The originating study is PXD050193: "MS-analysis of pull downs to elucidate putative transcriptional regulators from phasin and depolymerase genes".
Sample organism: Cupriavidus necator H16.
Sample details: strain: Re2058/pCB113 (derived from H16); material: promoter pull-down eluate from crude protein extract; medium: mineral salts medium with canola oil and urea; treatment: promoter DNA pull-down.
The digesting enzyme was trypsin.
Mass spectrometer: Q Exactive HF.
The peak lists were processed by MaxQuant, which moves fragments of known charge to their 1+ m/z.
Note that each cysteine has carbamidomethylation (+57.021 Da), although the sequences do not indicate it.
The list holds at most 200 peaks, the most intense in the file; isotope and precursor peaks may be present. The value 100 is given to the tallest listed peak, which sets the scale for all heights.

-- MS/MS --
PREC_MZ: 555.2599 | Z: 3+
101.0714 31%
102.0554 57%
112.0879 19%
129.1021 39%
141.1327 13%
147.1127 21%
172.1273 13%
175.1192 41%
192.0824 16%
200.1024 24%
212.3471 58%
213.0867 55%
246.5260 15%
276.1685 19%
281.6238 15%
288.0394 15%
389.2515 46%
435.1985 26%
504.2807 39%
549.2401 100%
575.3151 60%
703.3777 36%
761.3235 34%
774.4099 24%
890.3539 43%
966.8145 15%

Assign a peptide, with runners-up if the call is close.
1) RYDNPDEAQADITR (prob. 0.99)

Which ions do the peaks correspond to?
549.24,b4
575.32,y5
102.06,E immonium
213.09,internal-PD
389.25,y3
890.35,b7
175.12,y1
504.28,y4
703.38,y6
761.32,b6
101.07,Q immonium
435.20,b3
774.41,y7
200.10,internal-AQ
112.09,R-NH3 immonium
276.17,y2